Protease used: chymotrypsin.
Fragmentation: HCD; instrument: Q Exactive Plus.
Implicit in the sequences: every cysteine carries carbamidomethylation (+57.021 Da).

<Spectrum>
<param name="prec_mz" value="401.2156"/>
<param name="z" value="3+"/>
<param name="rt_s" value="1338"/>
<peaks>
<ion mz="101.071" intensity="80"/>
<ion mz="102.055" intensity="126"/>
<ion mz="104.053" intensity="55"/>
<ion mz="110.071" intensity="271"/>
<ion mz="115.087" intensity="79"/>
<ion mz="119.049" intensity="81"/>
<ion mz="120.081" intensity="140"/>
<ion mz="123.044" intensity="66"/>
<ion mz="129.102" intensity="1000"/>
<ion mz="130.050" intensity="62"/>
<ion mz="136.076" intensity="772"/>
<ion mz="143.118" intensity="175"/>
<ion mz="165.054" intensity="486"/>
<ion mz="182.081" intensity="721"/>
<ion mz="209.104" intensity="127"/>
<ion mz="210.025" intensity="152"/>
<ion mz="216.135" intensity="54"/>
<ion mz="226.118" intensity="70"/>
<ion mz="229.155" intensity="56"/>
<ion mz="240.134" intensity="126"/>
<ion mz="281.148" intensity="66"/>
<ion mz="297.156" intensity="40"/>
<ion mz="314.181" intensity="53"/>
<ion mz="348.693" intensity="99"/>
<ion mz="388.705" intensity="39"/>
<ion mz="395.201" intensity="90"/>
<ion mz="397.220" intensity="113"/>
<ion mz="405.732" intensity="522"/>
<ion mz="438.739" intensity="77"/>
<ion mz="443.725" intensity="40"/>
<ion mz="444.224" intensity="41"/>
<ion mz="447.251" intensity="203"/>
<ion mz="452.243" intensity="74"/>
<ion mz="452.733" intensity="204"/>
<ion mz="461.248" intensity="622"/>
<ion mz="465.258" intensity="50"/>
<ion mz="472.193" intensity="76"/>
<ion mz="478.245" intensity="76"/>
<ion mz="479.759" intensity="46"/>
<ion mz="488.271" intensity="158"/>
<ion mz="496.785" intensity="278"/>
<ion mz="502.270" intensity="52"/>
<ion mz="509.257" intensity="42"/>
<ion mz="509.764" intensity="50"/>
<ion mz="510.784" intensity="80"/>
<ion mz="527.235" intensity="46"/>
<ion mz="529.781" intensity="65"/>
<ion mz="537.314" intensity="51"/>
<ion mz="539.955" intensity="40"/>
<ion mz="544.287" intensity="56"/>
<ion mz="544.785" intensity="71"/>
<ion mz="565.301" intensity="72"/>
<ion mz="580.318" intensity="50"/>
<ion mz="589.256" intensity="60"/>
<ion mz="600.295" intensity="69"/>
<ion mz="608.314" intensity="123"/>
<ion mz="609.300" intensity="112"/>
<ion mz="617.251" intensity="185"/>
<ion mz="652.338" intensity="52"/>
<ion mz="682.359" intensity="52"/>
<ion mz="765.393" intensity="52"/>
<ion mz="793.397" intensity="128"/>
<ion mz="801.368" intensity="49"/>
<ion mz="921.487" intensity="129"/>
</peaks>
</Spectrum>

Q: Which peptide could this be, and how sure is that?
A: KGQPREPQVY
Certainty: confident, 99%
Alternative assignments: nothing close

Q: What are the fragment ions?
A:
| m/z | ion |
|---|---|
| 182.081 | y1 |
| 281.148 | y2 |
| 314.181 | b3 |
| 348.693 | b6^2 |
| 397.220 | b7^2 |
| 921.487 | b8 |
| 461.248 | b8^2 |
| 510.784 | b9^2 |
| 297.156 | b3-NH3 |
| 388.705 | b7-NH3^2 |
| 452.243 | b8-H2O^2 |
| 452.733 | b8-NH3^2 |
| 502.270 | b9-NH3^2 |
| 608.314 | internal PREPQ |
| 101.071 | Q immonium |
| 102.055 | E immonium |
| 136.076 | Y immonium |

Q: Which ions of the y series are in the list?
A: y1 and y2.